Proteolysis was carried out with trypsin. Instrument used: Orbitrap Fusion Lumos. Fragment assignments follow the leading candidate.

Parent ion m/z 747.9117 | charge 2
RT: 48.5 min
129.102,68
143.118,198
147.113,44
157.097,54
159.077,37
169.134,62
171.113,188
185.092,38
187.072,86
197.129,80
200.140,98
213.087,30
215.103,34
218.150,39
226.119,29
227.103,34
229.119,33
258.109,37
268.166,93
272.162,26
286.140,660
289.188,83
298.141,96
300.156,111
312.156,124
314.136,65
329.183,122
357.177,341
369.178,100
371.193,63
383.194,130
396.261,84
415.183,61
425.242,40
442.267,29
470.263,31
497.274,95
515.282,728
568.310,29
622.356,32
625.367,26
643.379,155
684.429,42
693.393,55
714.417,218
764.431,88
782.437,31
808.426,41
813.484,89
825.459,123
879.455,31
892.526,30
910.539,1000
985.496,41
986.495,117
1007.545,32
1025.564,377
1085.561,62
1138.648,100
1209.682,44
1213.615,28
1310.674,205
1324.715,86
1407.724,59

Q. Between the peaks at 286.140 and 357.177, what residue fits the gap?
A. Difference 71.037, in line with alanine (A) (residue mass 71.037).

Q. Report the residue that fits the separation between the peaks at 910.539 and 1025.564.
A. Observed 115.025, residue mass 115.027, matched to aspartate (D).

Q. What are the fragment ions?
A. {"y1 +K": 147.113, "y2 +A": 218.150, "y3 +A": 289.188, "y5 +PE": 515.282, "y6 +K": 643.379, "y7 +A": 714.417, "y8 +V": 813.484, "y9 +P": 910.539, "y10 +D": 1025.564, "y11 +I": 1138.648, "y12 +A": 1209.682, "y13 +D": 1324.715, "b2 +AV": 171.113, "b3 +D": 286.140, "b4 +A": 357.177, "b5 +I": 470.263, "y1-18": 129.102, "y2-18": 200.140, "y3-17": 272.162, "y5-18": 497.274, "y6-18": 625.367, "y9-18": 892.526, "y10-18": 1007.545, "a2": 143.118, "a4": 329.183, "a5": 442.267, "int DA-28": 159.077, "int PV-28": 169.134, "int DP-28": 185.092, "int DA": 187.072, "int PV": 197.129, "int DP": 213.087, "int VD": 215.103, "int PE": 227.103, "int ID": 229.119, "int PVA": 268.166, "int PEA": 298.141, "int DAI": 300.156, "int DPV": 312.156, "int PEAA": 369.178, "int DPVA": 383.194, "int PVAK": 396.261, "int DAID": 415.183, "int IDPV": 425.242, "int PVAKPE": 622.356}

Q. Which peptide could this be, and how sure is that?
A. AVDAIDPVAKPEAAK
Assignment confidence: 99%

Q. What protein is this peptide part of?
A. Vitellogenin domain-containing protein (g.43791, A0A1B6EM12, Cuerna arida), residues 114 to 128; it is shared, with other genes numbering 1.

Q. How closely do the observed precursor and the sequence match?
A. Since the calculated m/z is 747.9118, the error works out to -0.1 ppm.

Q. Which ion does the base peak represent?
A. m/z 910.539 is identified as y9, representing the last 9 residues (PVAKPEAAK), charge 1+.